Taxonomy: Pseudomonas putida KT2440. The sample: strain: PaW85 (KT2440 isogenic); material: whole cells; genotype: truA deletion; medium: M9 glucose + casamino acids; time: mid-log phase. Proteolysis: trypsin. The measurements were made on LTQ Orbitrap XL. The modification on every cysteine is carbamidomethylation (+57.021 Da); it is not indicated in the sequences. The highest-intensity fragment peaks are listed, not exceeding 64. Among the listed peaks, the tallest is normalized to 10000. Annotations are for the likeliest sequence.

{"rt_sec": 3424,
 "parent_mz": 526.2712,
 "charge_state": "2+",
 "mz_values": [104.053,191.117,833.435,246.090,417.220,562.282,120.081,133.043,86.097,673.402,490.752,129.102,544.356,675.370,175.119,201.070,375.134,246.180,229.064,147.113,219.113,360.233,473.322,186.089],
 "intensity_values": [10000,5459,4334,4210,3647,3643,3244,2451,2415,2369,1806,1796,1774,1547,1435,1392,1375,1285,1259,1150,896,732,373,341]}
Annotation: {"86.097": "imm L/I", "120.081": "imm F", "133.043": "imm C(cam)", "175.119": "y1", "191.117": "a2", "219.113": "b2", "360.233": "y3", "417.220": "y7++", "473.322": "y4", "490.752": "y8++", "544.356": "y5", "673.402": "y6", "833.435": "y7"}
Match: AFCEAIGKR, 0.50; or AFCEALGKR, 0.50